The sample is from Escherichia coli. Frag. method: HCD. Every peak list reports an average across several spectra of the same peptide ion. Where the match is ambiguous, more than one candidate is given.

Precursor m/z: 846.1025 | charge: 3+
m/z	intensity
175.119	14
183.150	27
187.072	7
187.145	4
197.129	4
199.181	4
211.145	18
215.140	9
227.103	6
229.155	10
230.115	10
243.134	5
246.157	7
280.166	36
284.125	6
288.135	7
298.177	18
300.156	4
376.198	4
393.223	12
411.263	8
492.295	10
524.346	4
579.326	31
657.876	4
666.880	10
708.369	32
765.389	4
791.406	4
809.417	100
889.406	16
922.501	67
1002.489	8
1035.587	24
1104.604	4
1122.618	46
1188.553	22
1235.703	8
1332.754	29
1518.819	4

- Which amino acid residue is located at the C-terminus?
  Arginine (R).

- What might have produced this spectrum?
  WTSQSSLDLGEPLSLITESVFAR
Confidence in the match: 99%

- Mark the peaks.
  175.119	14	y1
183.150	27	internal-PL-CO
187.072	7	internal-GE
187.145	4	internal-IT-CO
197.129	4	internal-IT-H2O
199.181	4	unknown
211.145	18	internal-PL
215.140	9	internal-IT
227.103	6	internal-EP
229.155	10	unknown
230.115	10	unknown
243.134	5	unknown
246.157	7	y2
280.166	36	internal-PLS-H2O
284.125	6	internal-GEP
288.135	7	b2
298.177	18	internal-PLS
300.156	4	internal-LGE
376.198	4	y3-NH3
393.223	12	y3
411.263	8	internal-PLSL
492.295	10	y4
524.346	4	internal-PLSLI
579.326	31	y5
657.876	4	y12-H2O++
666.880	10	y12++
708.369	32	y6
765.389	4	unknown
791.406	4	y7-H2O
809.417	100	y7
889.406	16	unknown
922.501	67	y8
1002.489	8	unknown
1035.587	24	y9
1104.604	4	y10-H2O
1122.618	46	y10
1188.553	22	unknown
1235.703	8	y11
1332.754	29	y12
1518.819	4	y14